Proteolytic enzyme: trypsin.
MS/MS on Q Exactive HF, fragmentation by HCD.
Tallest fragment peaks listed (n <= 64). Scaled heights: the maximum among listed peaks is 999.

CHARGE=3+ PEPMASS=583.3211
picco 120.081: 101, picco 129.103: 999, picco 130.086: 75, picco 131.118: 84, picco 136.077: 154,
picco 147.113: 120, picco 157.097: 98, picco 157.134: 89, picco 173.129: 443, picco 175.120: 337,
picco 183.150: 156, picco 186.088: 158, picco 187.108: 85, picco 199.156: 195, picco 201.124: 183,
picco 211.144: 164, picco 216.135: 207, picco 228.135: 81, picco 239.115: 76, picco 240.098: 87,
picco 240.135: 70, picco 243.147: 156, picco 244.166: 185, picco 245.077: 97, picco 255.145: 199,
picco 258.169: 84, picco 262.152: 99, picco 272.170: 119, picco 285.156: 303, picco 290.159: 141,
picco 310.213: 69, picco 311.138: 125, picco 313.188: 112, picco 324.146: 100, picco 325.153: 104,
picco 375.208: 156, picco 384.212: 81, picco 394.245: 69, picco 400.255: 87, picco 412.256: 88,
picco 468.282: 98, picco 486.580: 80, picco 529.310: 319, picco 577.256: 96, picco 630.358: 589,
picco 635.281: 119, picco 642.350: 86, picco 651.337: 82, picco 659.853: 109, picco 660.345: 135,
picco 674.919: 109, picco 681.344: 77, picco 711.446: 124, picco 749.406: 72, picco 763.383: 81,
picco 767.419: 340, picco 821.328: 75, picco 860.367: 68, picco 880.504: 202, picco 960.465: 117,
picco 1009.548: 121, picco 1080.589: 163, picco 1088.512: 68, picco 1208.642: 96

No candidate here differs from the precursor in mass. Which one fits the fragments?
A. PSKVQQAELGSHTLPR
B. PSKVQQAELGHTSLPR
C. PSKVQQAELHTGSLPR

Option: C; peptide: PSKVQQAELHTGSLPR.

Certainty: almost certain
Ion assignments: b3++ (157.097) | y1 (175.120) | y4-NH3++ (228.135) | y2-NH3 (255.145) | b5-NH3++ (262.152) | y2 (272.170) | b3 (313.188) | y7-H2O++ (375.208) | y7++ (384.212) | b4-H2O (394.245) | b4 (412.256) | y5 (529.310) | y6 (630.358) | y12-H2O++ (659.853) | y12-NH3++ (660.345) | y7-H2O (749.406) | y7 (767.419) | y8 (880.504) | y9 (1009.548) | y10 (1080.589) | y11 (1208.642)